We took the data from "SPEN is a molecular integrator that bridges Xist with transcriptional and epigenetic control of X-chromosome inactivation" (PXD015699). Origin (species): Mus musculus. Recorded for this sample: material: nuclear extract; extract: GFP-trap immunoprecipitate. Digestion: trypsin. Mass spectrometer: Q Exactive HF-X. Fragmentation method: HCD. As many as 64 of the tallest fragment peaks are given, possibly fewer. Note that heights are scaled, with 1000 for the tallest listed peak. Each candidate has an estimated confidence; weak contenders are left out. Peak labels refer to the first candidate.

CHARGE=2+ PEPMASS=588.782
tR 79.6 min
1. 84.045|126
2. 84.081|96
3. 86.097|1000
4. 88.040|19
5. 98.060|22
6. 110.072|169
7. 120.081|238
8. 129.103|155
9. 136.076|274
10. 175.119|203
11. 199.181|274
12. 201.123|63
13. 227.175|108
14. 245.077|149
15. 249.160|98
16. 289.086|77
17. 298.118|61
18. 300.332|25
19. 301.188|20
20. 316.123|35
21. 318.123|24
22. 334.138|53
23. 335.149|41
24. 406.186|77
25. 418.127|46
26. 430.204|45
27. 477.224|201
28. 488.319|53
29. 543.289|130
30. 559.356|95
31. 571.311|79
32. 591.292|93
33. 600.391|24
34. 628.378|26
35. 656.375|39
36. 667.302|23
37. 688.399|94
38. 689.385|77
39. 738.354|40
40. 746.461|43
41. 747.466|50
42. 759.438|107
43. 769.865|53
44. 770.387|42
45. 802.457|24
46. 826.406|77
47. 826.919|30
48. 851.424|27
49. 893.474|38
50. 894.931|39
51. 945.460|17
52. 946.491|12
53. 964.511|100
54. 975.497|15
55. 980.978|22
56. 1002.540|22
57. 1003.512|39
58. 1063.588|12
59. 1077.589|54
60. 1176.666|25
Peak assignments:
175.119: y1
488.319: y4
559.356: y5
688.399: y6
759.438: y7
1003.512: y9
289.086: b2
418.127: b3
84.045: imm(E-18)
86.097: imm(L/I)
88.040: imm(D)
Plausible peptides:
  [+42.0106]-MDEAEASLLR, very strong
PTMs: acetylation on the N-terminus
Explained intensity: 35%
Backbone bonds with an ion: 7 of 9
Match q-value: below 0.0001
Protein match: E3 ubiquitin-protein ligase FANCL (Fancl, Q9CR14)
Precursor neutral mass: 1175.549 Da
Stretches of unproven order: S7-L9
Further peaks fit a co-eluting peptide: LIEALSHEAIVLAACGR [z=3] - b2 227.175, y3 335.149, y4 406.186, y5 477.224, y8 802.457, b8 893.474, b9 964.511, y10 1002.540, b10 1077.589, b11 1176.666